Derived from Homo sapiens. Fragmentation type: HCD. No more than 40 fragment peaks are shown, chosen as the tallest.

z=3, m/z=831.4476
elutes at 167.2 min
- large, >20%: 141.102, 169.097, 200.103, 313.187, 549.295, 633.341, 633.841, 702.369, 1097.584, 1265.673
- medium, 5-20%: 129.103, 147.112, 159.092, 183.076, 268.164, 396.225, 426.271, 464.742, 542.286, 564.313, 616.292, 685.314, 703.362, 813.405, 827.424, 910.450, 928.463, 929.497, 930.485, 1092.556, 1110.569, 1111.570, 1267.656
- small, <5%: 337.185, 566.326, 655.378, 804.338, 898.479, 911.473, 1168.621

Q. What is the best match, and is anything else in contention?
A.
- AQIISAAGDTLSVPAPAVQPEESLK [0.99]

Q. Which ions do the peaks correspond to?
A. [(147.112, "y1"), (702.369, "y6"), (929.497, "y8"), (1097.584, "y10"), (549.295, "y10^2"), (1168.621, "y11"), (1265.673, "y12"), (633.341, "y12^2"), (200.103, "b2"), (313.187, "b3"), (426.271, "b4"), (655.378, "b7"), (827.424, "b9"), (129.103, "y1-H2O"), (813.405, "y7-NH3"), (183.076, "b2-NH3"), (566.326, "b6-H2O"), (1110.569, "b12-H2O"), (1111.570, "b12-NH3"), (141.102, "internal PA-CO"), (169.097, "internal PA"), (268.164, "internal VPA"), (337.185, "internal PAPA"), (396.225, "internal PAVQ"), (564.313, "internal PAPAVQ"), (633.841, "y12^2 13C")]

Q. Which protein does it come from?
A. MICOS complex subunit MIC60 (IMMT, Q16891), residues 146 to 170.

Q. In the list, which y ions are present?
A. y1, y6, y8, y10, y11 and y12.

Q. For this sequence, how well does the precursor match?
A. Using the theoretical m/z of 831.4463, one obtains an error of +1.6 ppm.

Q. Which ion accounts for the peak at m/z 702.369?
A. It is y6 at m/z 702.369: the last 6 residues (PEESLK), charge 1+.